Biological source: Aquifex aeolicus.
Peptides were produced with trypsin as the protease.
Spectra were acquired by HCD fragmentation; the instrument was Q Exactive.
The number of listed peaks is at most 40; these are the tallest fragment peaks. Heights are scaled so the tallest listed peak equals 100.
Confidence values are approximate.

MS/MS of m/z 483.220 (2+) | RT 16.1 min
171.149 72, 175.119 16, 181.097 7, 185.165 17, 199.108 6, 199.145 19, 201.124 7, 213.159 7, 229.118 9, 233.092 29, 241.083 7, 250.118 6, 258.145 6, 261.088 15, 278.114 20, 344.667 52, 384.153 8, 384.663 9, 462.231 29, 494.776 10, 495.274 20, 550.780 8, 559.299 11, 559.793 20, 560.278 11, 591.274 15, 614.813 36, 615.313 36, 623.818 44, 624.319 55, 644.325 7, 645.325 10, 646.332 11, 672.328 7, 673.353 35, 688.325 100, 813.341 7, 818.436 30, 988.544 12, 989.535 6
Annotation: 175.119 = y1, 462.231 = y4, 591.274 = y5, 688.325 = y6, 344.667 = y6²⁺, 278.114 = b2, 261.088 = b2-NH3, 250.118 = a2
Sequence: YNPETGER
Conf.: very strong, 98%
Other candidates: none close
Chemical formula: C40H60N12O16
Monoisotopic mass: 964.4250 Da
Explained intensity: 30%
Taxon: Aquifex aeolicus
Precursor neutral mass: 964.425 Da
Stretches of unproven order: Y1-N2, T5-E7